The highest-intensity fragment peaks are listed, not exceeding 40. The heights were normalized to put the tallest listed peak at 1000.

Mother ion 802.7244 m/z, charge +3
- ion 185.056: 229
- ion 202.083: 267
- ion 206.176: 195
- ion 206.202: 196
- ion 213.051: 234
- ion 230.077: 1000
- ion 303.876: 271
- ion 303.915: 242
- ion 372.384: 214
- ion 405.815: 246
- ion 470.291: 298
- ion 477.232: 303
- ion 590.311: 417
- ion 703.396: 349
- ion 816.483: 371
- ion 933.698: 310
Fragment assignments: {"b2": 230.077, "y5": 590.311, "y7": 816.483, "y6": 703.396, "y4": 477.232, "a2": 202.083, "b2-NH3": 213.051}
First choice: DNFPFDNDAAQLQNLIINSEK (90%)
Calculated monoisotopic mass: 2405.1499 Da
Mass error: +0.6 ppm
Share of listed intensity explained: 57%
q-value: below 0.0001
Precursor neutral mass: 2405.151 Da
Order taken from the database: D1-N2, F3-N14, N18-K21

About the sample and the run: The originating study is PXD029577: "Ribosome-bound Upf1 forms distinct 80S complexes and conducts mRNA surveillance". This sample is of Saccharomyces cerevisiae origin. Sample conditions: method: Orbitrap Fusion Lumos, C-terminal FLAG tag dataset. The peptides come from proteins digested with trypsin.